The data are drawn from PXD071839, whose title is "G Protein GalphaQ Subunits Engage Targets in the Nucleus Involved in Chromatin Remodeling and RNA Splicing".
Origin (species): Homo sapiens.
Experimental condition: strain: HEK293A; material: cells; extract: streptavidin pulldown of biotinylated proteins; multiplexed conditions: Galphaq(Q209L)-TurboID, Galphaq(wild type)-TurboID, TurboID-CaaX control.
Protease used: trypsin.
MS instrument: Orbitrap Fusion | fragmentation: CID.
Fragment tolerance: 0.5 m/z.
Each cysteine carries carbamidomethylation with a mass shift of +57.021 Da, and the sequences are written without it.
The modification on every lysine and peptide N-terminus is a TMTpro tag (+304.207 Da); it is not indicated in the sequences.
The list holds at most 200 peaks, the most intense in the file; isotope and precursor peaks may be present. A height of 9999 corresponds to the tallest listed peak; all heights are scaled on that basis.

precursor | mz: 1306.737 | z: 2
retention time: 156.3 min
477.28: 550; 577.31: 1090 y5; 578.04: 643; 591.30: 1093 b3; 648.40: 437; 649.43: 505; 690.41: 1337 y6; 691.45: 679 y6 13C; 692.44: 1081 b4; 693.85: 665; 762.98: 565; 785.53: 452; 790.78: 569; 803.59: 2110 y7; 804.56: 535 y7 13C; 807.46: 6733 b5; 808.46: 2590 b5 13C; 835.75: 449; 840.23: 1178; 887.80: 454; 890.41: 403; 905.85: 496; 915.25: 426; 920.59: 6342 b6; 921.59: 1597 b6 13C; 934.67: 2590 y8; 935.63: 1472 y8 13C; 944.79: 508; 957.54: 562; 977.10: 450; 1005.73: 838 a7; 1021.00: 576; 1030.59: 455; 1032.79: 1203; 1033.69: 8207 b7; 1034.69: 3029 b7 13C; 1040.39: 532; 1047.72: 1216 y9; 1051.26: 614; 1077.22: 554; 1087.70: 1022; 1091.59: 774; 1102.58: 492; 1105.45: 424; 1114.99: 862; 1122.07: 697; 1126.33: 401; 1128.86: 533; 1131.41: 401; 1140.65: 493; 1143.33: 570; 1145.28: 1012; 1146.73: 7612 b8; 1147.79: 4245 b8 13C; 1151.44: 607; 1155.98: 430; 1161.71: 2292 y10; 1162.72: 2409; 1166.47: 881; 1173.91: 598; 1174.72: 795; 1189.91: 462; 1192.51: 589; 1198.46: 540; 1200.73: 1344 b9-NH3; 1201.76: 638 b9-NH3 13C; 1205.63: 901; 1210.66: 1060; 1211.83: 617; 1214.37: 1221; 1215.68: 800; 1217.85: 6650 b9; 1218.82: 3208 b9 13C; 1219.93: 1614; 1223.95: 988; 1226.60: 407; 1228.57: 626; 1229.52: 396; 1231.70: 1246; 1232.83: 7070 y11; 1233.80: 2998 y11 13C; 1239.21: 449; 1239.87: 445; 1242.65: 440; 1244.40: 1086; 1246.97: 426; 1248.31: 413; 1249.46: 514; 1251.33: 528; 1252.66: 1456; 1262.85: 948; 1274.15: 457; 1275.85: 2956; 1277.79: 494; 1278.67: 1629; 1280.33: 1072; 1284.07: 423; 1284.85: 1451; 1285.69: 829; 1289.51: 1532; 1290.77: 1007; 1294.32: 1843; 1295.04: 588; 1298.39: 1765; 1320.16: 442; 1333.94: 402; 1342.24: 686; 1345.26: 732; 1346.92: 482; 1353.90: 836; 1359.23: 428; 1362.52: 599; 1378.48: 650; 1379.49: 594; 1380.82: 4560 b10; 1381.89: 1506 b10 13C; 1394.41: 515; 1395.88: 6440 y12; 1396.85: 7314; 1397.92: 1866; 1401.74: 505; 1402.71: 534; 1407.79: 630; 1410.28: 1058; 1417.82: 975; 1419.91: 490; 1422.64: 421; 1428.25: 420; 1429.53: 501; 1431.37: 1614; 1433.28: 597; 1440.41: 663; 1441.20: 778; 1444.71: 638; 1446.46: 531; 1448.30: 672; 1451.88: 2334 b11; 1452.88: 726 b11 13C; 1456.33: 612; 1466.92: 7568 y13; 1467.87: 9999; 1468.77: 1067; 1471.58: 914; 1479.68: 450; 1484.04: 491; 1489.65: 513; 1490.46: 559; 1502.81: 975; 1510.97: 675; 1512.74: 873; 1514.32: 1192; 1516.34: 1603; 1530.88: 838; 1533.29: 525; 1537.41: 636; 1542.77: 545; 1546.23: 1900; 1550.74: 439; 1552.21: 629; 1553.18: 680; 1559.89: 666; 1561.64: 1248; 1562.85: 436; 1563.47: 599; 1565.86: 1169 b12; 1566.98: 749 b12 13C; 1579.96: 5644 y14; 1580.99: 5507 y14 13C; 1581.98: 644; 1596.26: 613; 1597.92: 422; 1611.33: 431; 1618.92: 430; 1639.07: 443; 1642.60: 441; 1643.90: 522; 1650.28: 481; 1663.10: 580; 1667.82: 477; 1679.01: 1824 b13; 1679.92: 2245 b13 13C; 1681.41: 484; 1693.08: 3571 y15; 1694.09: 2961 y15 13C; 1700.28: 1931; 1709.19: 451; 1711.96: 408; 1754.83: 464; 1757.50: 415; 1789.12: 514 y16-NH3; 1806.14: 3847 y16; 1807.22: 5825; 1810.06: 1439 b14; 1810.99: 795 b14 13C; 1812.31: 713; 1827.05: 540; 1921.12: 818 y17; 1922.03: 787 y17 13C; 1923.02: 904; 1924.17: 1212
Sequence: ATNTDLLLAYANLMLLTLSTR, probability 99%
Molecular formula: C110[13C]7H199N27[15N]2O35S